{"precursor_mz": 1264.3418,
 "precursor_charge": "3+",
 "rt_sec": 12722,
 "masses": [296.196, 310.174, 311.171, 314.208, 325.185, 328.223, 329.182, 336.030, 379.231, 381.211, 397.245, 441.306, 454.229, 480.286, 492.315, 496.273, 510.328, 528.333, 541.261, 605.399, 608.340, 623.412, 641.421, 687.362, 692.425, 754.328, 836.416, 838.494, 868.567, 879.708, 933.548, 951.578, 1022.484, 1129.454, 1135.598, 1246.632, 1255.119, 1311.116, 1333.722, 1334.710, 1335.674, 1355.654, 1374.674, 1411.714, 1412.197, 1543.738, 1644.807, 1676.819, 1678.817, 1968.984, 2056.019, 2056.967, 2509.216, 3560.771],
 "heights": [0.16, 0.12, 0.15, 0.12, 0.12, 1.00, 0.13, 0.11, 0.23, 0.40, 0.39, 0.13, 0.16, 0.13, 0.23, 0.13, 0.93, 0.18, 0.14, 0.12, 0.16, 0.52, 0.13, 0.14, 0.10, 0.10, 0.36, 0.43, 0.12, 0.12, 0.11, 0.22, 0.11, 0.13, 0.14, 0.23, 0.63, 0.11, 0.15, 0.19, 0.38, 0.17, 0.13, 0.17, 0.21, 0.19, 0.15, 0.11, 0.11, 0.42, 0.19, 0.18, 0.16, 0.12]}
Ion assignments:
y2 310.174
y3 381.211
y4 480.286
y5 608.340
y7 836.416
y9 1135.598
y11 1335.674
y13 1543.738
y14 1644.807
y17 1968.984
y18 2056.019
y22 2509.216
y22^2 1255.119
y25^2 1411.714
b3 328.223
b4 441.306
b5 528.333
b6 641.421
y10-18 1246.632
y23-17^2 1311.116
b5-18 510.328
b6-18 623.412
b8-18 838.494
b9-18 951.578
int LLS-18 296.196
int SIQ-18 311.171
int LLS 314.208
int PNI 325.185
int SIQ 329.182
int EPNI 454.229
int PNIES 541.261
Peptide: TILLSIQSLLAEPNIESPLNTHAAELWNNQVAYK
ID confidence: 0.99
Other contenders: nothing close
Elemental formula: C171H272N44O53; Monoisotopic mass: 3789.9941 Da; Intensity explained: 71%; Cleavages seen: 17 of 33; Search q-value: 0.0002; Organism: Taeniopygia guttata; Neutral mass: 3790.004 Da; Residues whose order the peaks leave open: T1-L3, Q7-L9, L10-E12, P13-E16, P18-N20, H22-A23, A24-E25, L26-W27, Y33-K34

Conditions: The sample was prepared from Taeniopygia guttata. The proteins had been digested by trypsin. Acquisition details: instrument Q Exactive, fragmentation HCD.